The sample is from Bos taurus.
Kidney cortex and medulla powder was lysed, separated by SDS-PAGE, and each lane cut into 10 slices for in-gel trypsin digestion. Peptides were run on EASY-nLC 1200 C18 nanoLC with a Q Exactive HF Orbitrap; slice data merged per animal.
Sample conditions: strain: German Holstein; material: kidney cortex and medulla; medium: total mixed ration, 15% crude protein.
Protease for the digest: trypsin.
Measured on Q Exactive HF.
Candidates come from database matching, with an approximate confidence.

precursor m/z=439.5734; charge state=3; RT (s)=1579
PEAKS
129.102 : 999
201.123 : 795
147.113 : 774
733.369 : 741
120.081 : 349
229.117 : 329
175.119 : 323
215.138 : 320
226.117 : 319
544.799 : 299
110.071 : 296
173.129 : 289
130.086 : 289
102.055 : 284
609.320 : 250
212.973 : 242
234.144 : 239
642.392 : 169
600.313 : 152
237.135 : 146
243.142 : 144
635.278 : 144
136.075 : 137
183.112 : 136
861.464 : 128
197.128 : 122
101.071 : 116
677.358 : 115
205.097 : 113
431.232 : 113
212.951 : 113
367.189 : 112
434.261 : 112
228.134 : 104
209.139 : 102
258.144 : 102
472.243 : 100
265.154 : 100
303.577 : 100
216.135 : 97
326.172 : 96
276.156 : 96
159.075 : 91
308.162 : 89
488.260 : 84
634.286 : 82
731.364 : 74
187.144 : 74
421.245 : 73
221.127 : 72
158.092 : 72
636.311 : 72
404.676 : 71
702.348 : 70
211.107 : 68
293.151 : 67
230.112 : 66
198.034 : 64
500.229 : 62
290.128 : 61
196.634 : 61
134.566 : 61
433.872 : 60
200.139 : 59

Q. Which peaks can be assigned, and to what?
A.
mz,ion
129.102,y(1)-H2O
201.123,a(2)
147.113,y(1)
733.369,y(7)
229.117,b(2)
544.799,y(10)++
130.086,y(1)-NH3
102.055,immonium E
609.320,y(11)++
234.144,y(2)
600.313,y(11)-H2O++
861.464,y(8)
431.232,y(8)++
367.189,y(7)++
434.261,y(4)
216.135,y(2)-H2O
488.260,y(9)++
636.311,y(6)
211.107,b(2)-H2O

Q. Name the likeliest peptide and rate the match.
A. VELNKPSDSISK (high, 99%)

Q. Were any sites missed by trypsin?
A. It has none.